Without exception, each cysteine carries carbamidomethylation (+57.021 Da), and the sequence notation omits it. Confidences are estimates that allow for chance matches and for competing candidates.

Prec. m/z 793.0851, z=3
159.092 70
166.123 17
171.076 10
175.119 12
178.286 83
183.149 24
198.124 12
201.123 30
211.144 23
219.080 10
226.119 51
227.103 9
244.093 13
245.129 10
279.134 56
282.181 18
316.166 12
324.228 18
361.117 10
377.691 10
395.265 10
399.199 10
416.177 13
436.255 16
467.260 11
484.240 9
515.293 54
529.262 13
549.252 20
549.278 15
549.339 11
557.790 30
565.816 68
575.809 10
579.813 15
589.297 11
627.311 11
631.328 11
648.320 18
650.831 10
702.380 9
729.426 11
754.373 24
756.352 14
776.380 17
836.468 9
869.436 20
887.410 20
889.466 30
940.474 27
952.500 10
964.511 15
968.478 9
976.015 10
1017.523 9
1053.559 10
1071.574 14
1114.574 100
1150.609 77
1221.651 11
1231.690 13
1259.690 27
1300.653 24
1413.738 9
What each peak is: 159.092 [imm. W], 324.228 [int(PLL)], 416.177 [b4], 436.255 [int(LPQP)], 467.260 [int(PQLQ)], 529.262 [b5], 549.252 [y5], 549.278 [y10-NH3(2+)], 549.339 [int(PQPLL)], 557.790 [y10(2+)], 648.320 [y6], 650.831 [y11(2+)], 754.373 [b7], 776.380 [y7], 889.466 [y8], 964.511 [b9], 1017.523 [y9], 1114.574 [y10], 1300.653 [y11], 1413.738 [y12]
Ranked matches: {"TAQDLPQPLLWPQLQVSEGEK": "firm"}
Elemental formula: C107H169N27O34; Precursor error: +0.4 ppm; Matched intensity: 34%; Bond coverage: 11 of 20; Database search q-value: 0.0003; Source protein: Lipopolysaccharide heptosyltransferase 2 (waaF, P37692); Protein's organism: Escherichia coli; Observed mass: 2376.233 Da; Order not fixed by the main ion series: T1-D4, P6-Q7, P8-L9, S17-K21

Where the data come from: Source species: Escherichia coli. Proteins were subjected to digestion with trypsin. The instrument was Orbitrap Fusion Lumos.